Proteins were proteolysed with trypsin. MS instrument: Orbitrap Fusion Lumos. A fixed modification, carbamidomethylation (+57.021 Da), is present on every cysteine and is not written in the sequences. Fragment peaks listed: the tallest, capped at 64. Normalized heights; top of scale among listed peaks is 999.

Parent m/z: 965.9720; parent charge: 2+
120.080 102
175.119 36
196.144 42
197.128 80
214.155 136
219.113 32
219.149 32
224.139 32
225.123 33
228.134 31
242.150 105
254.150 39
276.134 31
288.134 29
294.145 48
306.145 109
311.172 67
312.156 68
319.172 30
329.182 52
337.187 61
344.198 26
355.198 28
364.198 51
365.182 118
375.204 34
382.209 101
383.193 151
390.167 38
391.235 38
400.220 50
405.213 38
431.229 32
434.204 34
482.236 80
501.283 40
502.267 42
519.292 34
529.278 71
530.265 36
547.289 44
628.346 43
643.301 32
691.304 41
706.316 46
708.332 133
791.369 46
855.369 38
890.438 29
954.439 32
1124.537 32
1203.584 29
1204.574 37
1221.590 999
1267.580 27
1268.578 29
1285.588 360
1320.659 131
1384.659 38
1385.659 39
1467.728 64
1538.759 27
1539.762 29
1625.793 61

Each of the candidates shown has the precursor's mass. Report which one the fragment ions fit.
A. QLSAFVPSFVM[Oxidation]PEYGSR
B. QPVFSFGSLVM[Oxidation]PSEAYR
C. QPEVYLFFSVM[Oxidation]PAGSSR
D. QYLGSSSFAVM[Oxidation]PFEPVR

Answer: A

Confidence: confident, 99%
Peak identities: 175.119: y1 +R, 319.172: y3 +GS, 482.236: y4 +Y, 708.332: y6 +PE, 855.369: y7 +M[Oxidation], 954.439: y8 +V, 1285.588: y11 +PSF, 643.301: y11 2+, 1384.659: y12 +V, 242.150: b2 +QL, 329.182: b3 +S, 400.220: b4 +A, 547.289: b5 +F, 1320.659: b12, 691.304: y6-NH3, 791.369: y7-CH4SO, 890.438: y8-CH4SO, 1124.537: y10-CH4SO, 1221.590: y11-CH4SO, 1267.580: y11-H2O, 1467.728: y13-CH4SO, 1538.759: y14-CH4SO, 1625.793: y15-CH4SO, 224.139: b2-H2O, 225.123: b2-NH3, 311.172: b3-H2O, 312.156: b3-NH3, 382.209: b4-H2O, 383.193: b4-NH3, 529.278: b5-H2O, 530.265: b5-NH3, 628.346: b6-H2O, 214.155: a2, 519.292: a5, 197.128: int(VP), 219.113: int(AF), 288.134: int(SAF-H2O), 306.145: int(SAF), 344.198: int(FVP), 390.167: int(PEY), 405.213: int(SAFV), 431.229: int(FVPS), 120.080: imm F, 1268.578: y11-H2O isotope, 1385.659: y12 isotope, 1539.762: y14-CH4SO isotope